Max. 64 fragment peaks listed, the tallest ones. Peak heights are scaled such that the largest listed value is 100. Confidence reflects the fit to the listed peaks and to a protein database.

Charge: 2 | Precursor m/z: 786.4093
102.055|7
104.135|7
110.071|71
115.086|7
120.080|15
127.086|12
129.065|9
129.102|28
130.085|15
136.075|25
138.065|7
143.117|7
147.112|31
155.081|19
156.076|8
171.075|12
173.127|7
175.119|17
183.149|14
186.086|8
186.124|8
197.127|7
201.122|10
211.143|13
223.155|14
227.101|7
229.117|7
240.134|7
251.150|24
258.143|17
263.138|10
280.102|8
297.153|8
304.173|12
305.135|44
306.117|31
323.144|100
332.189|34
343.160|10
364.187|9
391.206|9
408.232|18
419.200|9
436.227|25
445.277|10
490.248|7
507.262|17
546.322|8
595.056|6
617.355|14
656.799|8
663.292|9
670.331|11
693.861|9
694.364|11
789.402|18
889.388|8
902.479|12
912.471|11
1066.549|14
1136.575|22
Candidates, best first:
1. ANHLAYLGDATIGQK	0.99
Monoisotopic mass: 1570.8104 Da
Mass error: -4.0 ppm
Explained intensity: 65%
Bond coverage: 11 of 14
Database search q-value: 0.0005
Observed mass: 1570.804 Da
Residues the ladder does not order: A1-N2, G8-D9, G13-Q14
Peak identities: b3 (323.14), imm. H (110.07), b3-H2O (305.14), y3 (332.19), y1 (147.11), b3-NH3 (306.12), y1-H2O (129.10), imm. Y (136.08), b4 (436.23), HL internal (251.15), y11 (1136.58), a4 (408.23), y8 (789.40), b5 (507.26), y2-NH3 (258.14), y1-NH3 (130.09), y6 (617.36), HL-CO internal (223.16), y9 (902.48), y13²⁺+i (694.36), b6 (670.33), y4 (445.28), b4-NH3 (419.20), y13²⁺ (693.86), y5 (546.32), b2 (186.09)

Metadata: Peptides were produced with trypsin as the protease. Precursors were fragmented using HCD; instrument: Q Exactive.